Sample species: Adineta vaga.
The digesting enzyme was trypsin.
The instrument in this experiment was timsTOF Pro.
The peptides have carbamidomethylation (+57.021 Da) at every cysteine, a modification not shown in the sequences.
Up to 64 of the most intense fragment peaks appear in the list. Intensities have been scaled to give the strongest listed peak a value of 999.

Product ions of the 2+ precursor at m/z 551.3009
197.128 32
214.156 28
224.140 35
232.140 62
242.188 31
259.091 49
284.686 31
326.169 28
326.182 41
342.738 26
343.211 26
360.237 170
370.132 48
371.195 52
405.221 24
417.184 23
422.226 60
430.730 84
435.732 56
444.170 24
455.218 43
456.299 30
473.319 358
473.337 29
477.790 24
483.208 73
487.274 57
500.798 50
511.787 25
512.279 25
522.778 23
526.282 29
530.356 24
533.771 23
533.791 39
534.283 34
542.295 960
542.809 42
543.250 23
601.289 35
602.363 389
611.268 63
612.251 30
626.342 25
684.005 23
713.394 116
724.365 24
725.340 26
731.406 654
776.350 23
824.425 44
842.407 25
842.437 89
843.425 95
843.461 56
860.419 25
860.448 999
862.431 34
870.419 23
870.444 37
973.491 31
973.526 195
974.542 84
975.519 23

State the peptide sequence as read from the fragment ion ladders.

The precursor m/z of 551.3009 at charge 2+ translates to a neutral mass of 1100.587 Da.

y series (read from the C-terminus; start 19.018, water plus a proton):
y2 232.140: +213.122 = possibly G + R, or N + V
y3 360.237: +128.097 = K
y4 473.319: +113.082 = L/I
y5 602.363: +129.044 = E
y6 731.406: +129.043 = E
y7 860.448: +129.042 = E
y8 973.526: +113.078 = L/I
Between the last y ion and the whole peptide (MH+): 128.07 = Q

We read the b series from the N-terminus, starting from a proton (1.007):
b ion 371.195: +370.188 = a gap that this step does not resolve
b ion 870.444: +499.249 = a gap that this step does not resolve
Final b -> MH+ less water: 213.14 = possibly G + R

Result: QLEEELK[213.122], incomplete where a mass is shown. L = Leu or Ile.

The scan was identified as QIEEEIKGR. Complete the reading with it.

213.122 Da is GR, whose residues add up to 213.123.
Total: 1100.583 Da calculated, 1100.587 Da from the precursor.

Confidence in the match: 99%
Annotation: a2 (214.16), b2-H2O (224.14), y2 (232.14), int. IK (242.19), int. EE (259.09), y3-NH3 (343.21), y3 (360.24), b3 (371.20), y7++ (430.73), b7++ (435.73), y4-NH3 (456.30), y4 (473.32), b4-NH3 (483.21), y8++ (487.27), p-H2O++ (542.30), y5 (602.36), b5-H2O (611.27), b5-NH3 (612.25), y6-H2O (713.39), b6-H2O (724.37), b6-NH3 (725.34), y6 (731.41), y7-H2O (842.44), y7-NH3 (843.43), y7 (860.45), b7 (870.44), y8 (973.53)